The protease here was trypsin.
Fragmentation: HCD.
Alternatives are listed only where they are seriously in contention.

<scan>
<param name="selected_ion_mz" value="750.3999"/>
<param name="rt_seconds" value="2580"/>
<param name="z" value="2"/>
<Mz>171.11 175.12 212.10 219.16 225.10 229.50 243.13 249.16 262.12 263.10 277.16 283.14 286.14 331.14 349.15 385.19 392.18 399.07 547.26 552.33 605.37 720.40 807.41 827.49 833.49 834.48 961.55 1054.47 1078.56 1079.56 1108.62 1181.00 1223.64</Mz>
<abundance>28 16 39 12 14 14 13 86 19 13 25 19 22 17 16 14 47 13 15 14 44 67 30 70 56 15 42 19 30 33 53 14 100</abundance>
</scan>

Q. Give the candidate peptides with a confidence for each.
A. {"LYDFQIDVLAFR": "99%"}

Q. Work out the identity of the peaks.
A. 175.12 y1, 249.16 a2, 263.10 int DF, 277.16 b2, 392.18 b3, 605.37 y5, 720.40 y6, 833.49 y7, 961.55 y8, 1108.62 y9, 1223.64 y10

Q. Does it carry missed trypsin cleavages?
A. Missed sites: 0.

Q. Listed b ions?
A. b2 and b3.

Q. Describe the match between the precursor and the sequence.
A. The error is +2.2 ppm, given a calculated m/z of 750.3983.

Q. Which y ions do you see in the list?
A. y1, y5, y6, y7, y8, y9 and y10.